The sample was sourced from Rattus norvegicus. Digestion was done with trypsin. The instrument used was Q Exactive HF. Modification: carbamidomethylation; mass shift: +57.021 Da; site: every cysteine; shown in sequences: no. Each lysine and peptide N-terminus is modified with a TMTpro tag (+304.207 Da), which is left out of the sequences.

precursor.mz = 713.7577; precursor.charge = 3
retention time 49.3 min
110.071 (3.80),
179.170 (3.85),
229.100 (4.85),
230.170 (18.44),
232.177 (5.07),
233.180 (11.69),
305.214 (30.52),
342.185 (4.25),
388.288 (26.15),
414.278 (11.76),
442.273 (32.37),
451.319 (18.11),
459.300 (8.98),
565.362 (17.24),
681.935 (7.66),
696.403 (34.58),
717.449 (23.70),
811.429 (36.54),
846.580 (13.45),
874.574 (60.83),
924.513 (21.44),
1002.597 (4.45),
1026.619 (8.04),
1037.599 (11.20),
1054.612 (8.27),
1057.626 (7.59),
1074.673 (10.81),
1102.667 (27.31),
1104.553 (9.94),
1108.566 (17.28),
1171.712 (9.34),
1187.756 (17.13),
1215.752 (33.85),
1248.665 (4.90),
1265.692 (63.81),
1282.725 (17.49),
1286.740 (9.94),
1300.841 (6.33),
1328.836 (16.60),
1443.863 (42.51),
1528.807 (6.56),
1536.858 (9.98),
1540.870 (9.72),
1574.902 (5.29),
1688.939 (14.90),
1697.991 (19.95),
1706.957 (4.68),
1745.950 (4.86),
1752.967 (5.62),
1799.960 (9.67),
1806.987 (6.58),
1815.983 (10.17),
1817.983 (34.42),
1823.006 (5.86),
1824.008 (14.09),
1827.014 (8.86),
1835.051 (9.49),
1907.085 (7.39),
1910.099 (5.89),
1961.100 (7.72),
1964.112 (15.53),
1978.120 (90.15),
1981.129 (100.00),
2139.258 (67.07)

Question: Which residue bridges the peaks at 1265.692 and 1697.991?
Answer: The gap equals 432.299 and corresponds to lysine (K) with a TMTpro tag, which has a residue mass of 432.302.

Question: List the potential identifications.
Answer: HKPMLIDMNK (99%)

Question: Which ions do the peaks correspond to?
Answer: 110.071: immonium H, 229.100: int(PM), 305.214: intact tag, 342.185: int(PML), 414.278: a1+, 442.273: b1+, 451.319: y1+, 565.362: y2+, 696.403: y3+, 811.429: y4+, 846.580: a2+, 874.574: b2+, 924.513: y5+, 1037.599: y6+, 1074.673: a4+, 1102.667: b4+, 1187.756: a5+, 1215.752: b5+, 1248.665: y8-NH3+, 1265.692: y8+, 1300.841: a6+, 1328.836: b6+, 1443.863: b7+, 1574.902: b8+, 1688.939: b9+, 1697.991: y9+, 2139.258: precursor+

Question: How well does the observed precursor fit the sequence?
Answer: We calculate m/z 713.7581, so the error is -0.6 ppm.

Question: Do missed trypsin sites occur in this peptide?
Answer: The peptide contains none.

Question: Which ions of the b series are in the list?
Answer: b1, b2, b4, b5, b6, b7, b8 and b9.